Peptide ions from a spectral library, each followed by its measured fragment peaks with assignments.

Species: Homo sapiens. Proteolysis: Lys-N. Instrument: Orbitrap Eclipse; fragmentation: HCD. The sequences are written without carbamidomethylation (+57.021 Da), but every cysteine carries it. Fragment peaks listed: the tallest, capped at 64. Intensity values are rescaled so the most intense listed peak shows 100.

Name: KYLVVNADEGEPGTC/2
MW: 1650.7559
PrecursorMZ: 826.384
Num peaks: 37
129.102 12
133.044 5 immonium C(cam)
155.082 7 int PG
162.023 3
179.048 20 y1
219.042 3
222.903 2
228.134 6
229.016 7
229.047 5
256.128 18 int PGT
262.086 5 y2-H2O
280.094 17 y2
319.106 5 y3-H2O
337.118 7 y3
416.159 26 y4-H2O
434.169 100 y4
504.316 8 b4
575.386 4 a5
603.383 10 b5
609.166 2
667.335 3
715.285 4
717.431 4 b6
720.354 3
789.457 3
812.431 4
822.901 3
903.494 7 b8
928.467 3
960.438 3
1032.536 3 b9
1089.566 5 b10
1190.612 5
1201.583 4 b11-NH3
1218.594 40 b11
1309.447 4
Confidence: 99%

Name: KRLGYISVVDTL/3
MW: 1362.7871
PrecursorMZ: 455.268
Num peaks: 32
121.819 15
125.059 21
130.050 17
132.101 100 y1
136.075 28 immonium Y
159.113 25 int SV-CO
163.733 15
178.020 15
187.107 23 int SV
215.139 17 y2-H2O
217.082 35 int DT
225.308 15
229.013 26
229.039 44
233.150 31 y2
287.182 22
295.695 14
352.234 37
366.230 15 b6++
409.745 39 b7++
445.283 55
450.276 42 b8-H2O++
459.280 23 b8++
566.329 35 b10++
618.378 25 b5
705.398 18
731.446 26 b6
786.467 16
800.474 31 b7-H2O
818.490 22 b7
889.560 51 a8
917.553 71 b8
Confidence: 99%

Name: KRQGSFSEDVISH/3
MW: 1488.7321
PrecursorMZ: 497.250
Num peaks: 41
120.081 57 immonium F
129.102 100
129.833 10
145.213 9
156.077 62 y1
225.100 12 y2-H2O
229.015 21
229.045 24
243.107 53 y2
278.676 16
316.473 11
336.535 17
338.699 31
356.188 19 y3
360.915 15
396.212 13 b7++
409.240 12
424.264 26
438.224 12
455.777 40
482.293 16
491.260 13
518.244 44 b9++
539.307 11 b5-H2O
552.826 22
557.316 18 b5
570.287 27 y5
595.309 16
624.320 13 b11++
626.807 16
627.311 20
635.860 23
681.337 13 y12++
696.732 16
704.392 17 b6
732.997 12
773.393 17 b7-H2O
786.371 22 y7
808.669 12
1035.488 18 b9
1327.019 13
Confidence: 99%